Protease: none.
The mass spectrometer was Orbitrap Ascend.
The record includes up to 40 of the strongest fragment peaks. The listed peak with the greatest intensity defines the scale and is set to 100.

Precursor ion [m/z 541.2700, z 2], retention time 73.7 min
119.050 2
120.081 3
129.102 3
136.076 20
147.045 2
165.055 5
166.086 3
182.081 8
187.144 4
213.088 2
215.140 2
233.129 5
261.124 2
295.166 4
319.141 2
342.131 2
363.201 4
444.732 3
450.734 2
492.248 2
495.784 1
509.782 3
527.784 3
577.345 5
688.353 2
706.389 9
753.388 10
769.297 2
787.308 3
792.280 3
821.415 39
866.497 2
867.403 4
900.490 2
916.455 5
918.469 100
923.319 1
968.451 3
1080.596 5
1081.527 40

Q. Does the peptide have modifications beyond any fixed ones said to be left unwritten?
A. No, none to report.

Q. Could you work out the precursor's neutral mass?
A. Multiplying (m/z − 1.00728) by 2 gives a neutral mass of 1080.525 Da.

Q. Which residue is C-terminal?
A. The residue is phenylalanine (F).

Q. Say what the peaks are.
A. 166.086 -> y1 +F, 577.345 -> y5, 706.389 -> y6 +E, 821.415 -> y7 +D, 918.469 -> y8 +P, 261.124 -> b2 +YP, 916.455 -> b8, 450.734 -> y8-H2O++, 233.129 -> a2, 1081.527 -> precursor, 213.088 -> internal PD, 342.131 -> internal PDE, 120.081 -> F immonium, 136.076 -> Y immonium

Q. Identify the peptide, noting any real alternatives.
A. YPDEVRGVF [99%]

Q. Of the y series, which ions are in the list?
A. y1, y5, y6, y7 and y8.

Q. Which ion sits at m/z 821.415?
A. That peak, m/z 821.415, is y7: the last 7 residues (DEVRGVF), charge 1+.